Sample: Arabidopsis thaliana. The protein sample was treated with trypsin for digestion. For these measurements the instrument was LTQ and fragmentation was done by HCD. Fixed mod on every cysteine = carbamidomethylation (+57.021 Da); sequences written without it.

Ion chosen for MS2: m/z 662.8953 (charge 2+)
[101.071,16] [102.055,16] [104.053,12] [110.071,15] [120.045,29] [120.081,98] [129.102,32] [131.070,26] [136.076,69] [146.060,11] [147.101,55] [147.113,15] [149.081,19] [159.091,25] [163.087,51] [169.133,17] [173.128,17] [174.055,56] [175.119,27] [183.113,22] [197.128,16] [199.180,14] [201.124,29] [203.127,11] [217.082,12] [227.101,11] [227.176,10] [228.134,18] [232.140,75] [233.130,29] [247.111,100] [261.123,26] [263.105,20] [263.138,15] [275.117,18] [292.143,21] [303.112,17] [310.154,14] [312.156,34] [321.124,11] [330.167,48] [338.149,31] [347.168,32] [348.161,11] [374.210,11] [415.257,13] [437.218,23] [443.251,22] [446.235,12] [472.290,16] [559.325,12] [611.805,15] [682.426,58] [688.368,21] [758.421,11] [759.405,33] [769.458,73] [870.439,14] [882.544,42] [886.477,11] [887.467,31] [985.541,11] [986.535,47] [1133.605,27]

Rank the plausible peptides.
LSEILSPIPTVR, firm

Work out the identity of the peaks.
175.119 = y1; 472.290 = y4; 682.426 = y6; 769.458 = y7; 882.544 = y8; 201.124 = b2; 330.167 = b3; 443.251 = b4; 183.113 = b2-H2O; 312.156 = b3-H2O; 173.128 = a2; 415.257 = a4; 102.055 = E immonium

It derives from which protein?
Glycerol-3-phosphate acyltransferase 5 (GPAT5, Q9CAY3), residues 327 to 338.

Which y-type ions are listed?
y1, y4, y6, y7 and y8.

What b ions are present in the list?
b2, b3 and b4.